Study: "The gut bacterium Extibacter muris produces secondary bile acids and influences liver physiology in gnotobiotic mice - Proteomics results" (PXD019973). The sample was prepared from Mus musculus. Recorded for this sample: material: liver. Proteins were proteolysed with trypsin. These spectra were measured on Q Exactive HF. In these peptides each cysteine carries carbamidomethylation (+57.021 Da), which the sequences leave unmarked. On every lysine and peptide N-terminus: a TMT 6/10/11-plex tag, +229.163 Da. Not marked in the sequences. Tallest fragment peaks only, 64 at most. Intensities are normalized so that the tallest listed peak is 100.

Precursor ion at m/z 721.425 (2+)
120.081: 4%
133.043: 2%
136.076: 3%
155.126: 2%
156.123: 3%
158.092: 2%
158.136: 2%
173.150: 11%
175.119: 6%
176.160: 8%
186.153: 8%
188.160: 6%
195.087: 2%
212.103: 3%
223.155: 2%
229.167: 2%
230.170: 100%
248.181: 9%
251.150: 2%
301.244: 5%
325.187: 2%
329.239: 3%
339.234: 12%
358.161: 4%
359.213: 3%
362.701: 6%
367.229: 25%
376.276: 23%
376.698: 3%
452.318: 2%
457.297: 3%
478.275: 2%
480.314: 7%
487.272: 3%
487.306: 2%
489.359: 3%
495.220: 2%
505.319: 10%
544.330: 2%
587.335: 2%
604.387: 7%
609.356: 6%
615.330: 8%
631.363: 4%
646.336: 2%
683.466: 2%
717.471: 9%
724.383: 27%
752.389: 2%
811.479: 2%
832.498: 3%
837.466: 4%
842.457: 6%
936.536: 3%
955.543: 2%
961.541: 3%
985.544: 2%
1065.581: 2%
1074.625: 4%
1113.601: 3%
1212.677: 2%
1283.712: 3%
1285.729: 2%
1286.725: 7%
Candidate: HLEDIVEK picked at isotope +1
Assignment confidence: probable, 90%
Mods: only the fixed ones
Matched intensity: 61%
Order not shown by the fragments: none
Peak labels:
230.170 → cleaved tag
339.234 → a1
358.161 → internal LED
367.229 → b1
376.276 → y1
452.318 → a2
480.314 → b2
487.306 → y2-H2O
505.319 → y2
604.387 → y3
609.356 → b3
717.471 → y4
724.383 → b4
832.498 → y5
837.466 → b5
936.536 → b6
961.541 → y6
1065.581 → b7
1074.625 → y7